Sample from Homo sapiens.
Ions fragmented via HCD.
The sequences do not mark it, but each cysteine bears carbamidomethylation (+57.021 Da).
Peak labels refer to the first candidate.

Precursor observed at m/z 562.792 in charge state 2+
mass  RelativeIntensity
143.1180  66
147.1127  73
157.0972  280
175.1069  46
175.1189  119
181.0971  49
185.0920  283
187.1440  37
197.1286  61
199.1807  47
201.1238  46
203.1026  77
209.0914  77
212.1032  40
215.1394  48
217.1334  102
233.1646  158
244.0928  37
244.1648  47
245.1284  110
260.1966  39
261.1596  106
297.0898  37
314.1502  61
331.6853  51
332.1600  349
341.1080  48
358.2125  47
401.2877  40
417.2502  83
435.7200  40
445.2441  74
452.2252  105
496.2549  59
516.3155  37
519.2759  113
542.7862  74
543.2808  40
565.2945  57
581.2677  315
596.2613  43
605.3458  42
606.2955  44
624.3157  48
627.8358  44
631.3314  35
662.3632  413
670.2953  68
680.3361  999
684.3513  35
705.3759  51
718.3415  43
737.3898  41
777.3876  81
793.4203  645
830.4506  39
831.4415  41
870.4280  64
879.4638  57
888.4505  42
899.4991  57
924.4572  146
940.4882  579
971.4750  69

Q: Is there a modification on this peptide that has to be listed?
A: No, there is none to report.

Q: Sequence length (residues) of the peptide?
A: 9 amino acid residues.

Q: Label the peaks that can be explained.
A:
y5	680.3361
y6	793.4203
y7	940.4882
b3	332.1600
y4	581.2677
b2	185.0920
a2	157.0972
FI-CO internal	233.1646
y1	175.1189
y8^2	519.2759
PF internal	245.1284
FI internal	261.1596
y3	452.2252
PF-CO internal	217.1334
a4	417.2502
b4	445.2441
b3-H2O	314.1502
PFI internal	358.2125
EN internal	244.0928

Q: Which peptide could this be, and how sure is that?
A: SPFIVENYR
Assignment confidence: secure, 99%
Next best: none